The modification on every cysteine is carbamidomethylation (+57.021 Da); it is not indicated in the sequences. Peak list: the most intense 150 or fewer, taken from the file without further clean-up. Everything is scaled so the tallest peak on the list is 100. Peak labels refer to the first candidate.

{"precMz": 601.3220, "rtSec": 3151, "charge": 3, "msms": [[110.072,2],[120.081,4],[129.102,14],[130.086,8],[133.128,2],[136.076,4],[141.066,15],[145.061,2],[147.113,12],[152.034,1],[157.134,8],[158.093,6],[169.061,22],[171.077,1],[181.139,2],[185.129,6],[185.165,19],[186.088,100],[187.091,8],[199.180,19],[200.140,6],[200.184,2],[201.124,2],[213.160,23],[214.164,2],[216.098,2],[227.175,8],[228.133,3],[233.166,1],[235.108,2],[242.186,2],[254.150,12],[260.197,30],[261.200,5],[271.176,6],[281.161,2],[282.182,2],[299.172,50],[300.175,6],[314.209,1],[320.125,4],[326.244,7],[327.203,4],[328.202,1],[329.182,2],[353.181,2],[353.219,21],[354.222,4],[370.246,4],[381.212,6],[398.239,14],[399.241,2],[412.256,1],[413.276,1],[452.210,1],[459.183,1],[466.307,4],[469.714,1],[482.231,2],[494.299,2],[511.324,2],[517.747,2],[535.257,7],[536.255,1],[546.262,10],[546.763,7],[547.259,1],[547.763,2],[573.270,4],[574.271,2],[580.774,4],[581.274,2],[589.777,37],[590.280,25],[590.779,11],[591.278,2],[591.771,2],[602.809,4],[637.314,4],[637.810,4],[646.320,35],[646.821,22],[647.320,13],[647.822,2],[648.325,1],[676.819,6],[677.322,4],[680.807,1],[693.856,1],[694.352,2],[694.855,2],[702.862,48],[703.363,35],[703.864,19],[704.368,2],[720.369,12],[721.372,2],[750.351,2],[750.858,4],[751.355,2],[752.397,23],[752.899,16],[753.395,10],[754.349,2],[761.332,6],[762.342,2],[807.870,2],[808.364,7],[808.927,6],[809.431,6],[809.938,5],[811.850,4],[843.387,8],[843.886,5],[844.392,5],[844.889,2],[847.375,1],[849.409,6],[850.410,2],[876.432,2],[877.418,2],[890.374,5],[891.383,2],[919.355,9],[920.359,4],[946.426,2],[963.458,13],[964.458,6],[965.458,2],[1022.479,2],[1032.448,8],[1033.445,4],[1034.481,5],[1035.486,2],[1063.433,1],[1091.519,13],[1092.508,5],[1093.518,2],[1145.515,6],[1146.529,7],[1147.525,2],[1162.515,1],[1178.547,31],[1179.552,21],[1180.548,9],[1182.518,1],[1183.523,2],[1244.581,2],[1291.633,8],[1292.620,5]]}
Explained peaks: 186.088 b2+ | 299.172 b3+ | 702.862 y13++ | 589.777 y11++ | 646.320 y12++ | 703.363 y13++ isotope | 1178.547 y11+ | 260.197 y2+ | 590.280 y11++ isotope | 213.160 internal LV | 752.397 y14++ | 169.061 b2-NH3+ | 646.821 y12++ isotope | 1179.552 y11+ isotope | 703.864 y13++ 2nd isotope | 185.165 internal LV-CO | 199.180 internal LL-CO | 752.899 y14++ isotope | 129.102 y1-H2O+ | 398.239 b4+ | 1091.519 y10+ | 647.320 y12++ 2nd isotope | 963.458 y8+ | 147.113 y1+ | 720.369 y6+ | 590.779 y11++ 2nd isotope | 546.262 y10++ | 753.395 y14++ 2nd isotope | 1180.548 y11+ 2nd isotope | 1291.633 y12+ | 187.091 b2+ isotope | 130.086 y1-NH3+ | 227.175 internal LL | 546.763 y10++ isotope | 326.244 internal LVL | 535.257 y4+ | 158.093 a2+ | 849.409 y7+ | 964.458 y8+ isotope | 381.212 b4-NH3+ | 271.176 a3+ | 200.140 internal NL-CO | 300.175 b3+ isotope | 261.200 y2+ isotope | 370.246 a4+ | 580.774 y11-H2O++ | 637.810 y12-NH3++ | 327.203 internal NLV | 637.314 y12-H2O++ | 228.133 internal NL | 694.352 y13-NH3++ | 201.124 internal LS | 647.822 y12++ 3rd isotope | 721.372 y6+ isotope | 329.182 internal LSGA | 517.747 y9++ | 591.278 y11++ 3rd isotope | 242.186 y2-H2O+ | 511.324 b5+ | 704.368 y13++ 3rd isotope | 694.855 y13-NH3++ isotope | 214.164 internal LV isotope | 946.426 y8-NH3+ | 281.161 b3-H2O+ | 850.410 y7+ isotope | 216.098 internal SGA | 965.458 y8+ 2nd isotope | 200.184 internal LL-CO isotope | 482.231 y8++ | 145.061 internal SG | 399.241 b4+ isotope | 494.299 b5-NH3+ | 581.274 y11-H2O++ isotope | 693.856 y13-H2O++ | 328.202 internal NLV isotope | 314.209 internal LLS | 536.255 y4+ isotope | 413.276 internal VLLS
Proposed sequence: ANLVLLSGANEGKCDLK (near certain, 99%)
Chemical formula: C76H132N22O26S; Calculated mass: 1800.9404 Da; Error: +2.1 ppm; Bond coverage: 13 of 16; Protein match: Nardilysin (NRDC, O43847); Location: 607-623; Taxon: Homo sapiens; Neutral mass: 1800.944 Da

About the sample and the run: Species sampled: Homo sapiens. Digestion enzyme: trypsin. Fragmentation was carried out by HCD.